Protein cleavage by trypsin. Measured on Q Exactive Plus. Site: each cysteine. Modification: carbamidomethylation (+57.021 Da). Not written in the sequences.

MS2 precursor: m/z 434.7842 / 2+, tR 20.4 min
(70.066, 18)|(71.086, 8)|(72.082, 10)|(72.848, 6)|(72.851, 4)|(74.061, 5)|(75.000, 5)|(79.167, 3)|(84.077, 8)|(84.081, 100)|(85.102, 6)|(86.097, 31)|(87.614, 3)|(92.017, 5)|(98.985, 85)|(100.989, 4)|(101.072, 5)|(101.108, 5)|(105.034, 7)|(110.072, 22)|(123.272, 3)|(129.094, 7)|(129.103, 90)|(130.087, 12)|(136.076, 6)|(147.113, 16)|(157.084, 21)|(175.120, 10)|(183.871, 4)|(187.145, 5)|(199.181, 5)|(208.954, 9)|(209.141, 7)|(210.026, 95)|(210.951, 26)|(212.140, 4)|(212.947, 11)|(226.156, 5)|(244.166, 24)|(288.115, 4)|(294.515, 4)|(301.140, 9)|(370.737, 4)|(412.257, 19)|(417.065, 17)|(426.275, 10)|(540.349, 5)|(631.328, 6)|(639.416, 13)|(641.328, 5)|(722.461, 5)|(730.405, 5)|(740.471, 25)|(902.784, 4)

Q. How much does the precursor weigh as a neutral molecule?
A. Multiplying (m/z − 1.00728) by 2 gives a neutral mass of 867.554 Da.

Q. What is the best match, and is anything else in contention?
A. KTVKPAPK [firm, 99%]

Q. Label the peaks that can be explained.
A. y1 +K (147.113), y2 +P (244.166), y4 +PA (412.257), y5 +K (540.349), y6 +V (639.416), y7 +T (740.471), y7++ (370.737), b7 (722.461), y1-H2O (129.103), y1-NH3 (130.087), y2-H2O (226.156), b2-H2O (212.140), a1 (101.108), precursor-NH3++ (426.275), imm P (70.066), imm V (72.082), imm T (74.061), imm K-NH3 (84.081)

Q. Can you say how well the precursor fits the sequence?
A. The m/z should be 434.7844 in theory, so the error is -0.4 ppm.